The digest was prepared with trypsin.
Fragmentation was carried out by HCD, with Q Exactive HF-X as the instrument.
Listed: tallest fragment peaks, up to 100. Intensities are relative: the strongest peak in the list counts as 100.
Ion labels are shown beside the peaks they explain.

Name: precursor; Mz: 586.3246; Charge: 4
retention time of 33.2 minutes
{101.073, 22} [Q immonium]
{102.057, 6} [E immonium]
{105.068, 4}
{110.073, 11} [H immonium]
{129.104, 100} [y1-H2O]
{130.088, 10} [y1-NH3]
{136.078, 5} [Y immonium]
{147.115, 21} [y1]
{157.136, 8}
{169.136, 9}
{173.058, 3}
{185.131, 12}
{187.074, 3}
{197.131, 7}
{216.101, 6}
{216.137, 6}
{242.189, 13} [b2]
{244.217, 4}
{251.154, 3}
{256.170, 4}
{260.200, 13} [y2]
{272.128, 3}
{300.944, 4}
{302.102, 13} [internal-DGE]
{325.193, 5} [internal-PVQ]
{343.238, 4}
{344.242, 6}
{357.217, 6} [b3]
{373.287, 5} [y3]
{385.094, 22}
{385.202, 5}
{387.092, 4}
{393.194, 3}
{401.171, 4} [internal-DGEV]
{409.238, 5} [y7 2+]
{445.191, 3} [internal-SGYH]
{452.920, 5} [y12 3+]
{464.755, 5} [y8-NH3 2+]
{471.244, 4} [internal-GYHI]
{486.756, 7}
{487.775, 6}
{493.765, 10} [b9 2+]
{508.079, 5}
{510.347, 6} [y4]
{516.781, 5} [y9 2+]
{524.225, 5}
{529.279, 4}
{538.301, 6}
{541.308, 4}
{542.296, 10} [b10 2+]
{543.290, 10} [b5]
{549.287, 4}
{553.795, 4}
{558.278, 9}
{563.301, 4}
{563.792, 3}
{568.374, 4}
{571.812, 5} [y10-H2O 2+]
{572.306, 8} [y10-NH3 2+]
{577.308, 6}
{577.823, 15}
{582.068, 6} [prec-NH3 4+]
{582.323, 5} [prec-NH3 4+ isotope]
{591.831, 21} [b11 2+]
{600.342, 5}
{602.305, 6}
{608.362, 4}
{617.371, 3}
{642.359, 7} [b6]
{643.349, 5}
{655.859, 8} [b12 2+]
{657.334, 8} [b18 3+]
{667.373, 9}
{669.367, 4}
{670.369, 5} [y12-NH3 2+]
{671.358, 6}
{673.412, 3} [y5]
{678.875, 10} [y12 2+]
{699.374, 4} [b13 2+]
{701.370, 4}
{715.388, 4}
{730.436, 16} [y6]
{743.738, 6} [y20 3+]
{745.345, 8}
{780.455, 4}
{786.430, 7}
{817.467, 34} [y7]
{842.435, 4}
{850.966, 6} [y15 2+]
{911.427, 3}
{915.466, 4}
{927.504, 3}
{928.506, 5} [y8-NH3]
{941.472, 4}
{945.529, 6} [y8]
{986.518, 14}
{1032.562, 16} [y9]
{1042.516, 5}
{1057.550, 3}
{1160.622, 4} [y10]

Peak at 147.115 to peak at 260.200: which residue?
The observed gap, 113.085, agrees with the residue mass of leucine or isoleucine (L/I), 113.084.

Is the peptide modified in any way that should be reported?
None.

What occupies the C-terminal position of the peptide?
It is lysine (K).

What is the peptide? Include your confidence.
* LKDGEVSKEPVQSQSGYHIIK 99%

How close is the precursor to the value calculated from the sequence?
Calculated m/z 586.3142 implies an error of +17.7 ppm.

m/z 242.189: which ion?
The m/z 242.189 peak is b2, meaning the first 2 residues (LK), charge 1+.